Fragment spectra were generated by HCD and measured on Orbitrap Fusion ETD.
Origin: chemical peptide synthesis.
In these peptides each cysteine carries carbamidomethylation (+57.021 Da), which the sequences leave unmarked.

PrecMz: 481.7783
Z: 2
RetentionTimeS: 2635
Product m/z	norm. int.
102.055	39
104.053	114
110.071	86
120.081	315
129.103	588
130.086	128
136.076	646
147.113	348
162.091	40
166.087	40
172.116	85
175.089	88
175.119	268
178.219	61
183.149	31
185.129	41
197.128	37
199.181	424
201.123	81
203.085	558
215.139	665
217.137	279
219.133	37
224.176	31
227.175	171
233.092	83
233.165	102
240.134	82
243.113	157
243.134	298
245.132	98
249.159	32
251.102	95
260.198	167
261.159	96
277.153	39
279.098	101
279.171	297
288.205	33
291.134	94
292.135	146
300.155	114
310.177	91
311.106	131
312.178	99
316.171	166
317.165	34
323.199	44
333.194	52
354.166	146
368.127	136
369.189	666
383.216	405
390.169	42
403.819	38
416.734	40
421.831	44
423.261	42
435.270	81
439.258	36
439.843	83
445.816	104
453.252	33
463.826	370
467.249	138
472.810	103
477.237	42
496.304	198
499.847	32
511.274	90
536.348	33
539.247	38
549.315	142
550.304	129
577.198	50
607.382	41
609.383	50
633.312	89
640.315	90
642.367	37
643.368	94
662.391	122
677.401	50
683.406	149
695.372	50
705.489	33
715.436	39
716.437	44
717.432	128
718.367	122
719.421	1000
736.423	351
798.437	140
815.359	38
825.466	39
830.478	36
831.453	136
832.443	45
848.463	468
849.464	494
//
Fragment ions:
y1+	175.12
y2+	288.21
y3+	435.27
y4+	549.32
y6+	719.42
y7+	848.46
b2+	243.13
b3+	300.16
a2+	215.14
imm. E	102.06
imm. F	120.08
y7+ isotope	849.46
Assignment: IEGLNFIR with an M+1 precursor - 0.99
PTMs: none | Theoretical neutral mass: 960.5393 Da | Cleavages seen: 7 of 7 | Observed mass: 961.542 Da (M+1 peak) | Residues whose order the peaks leave open: none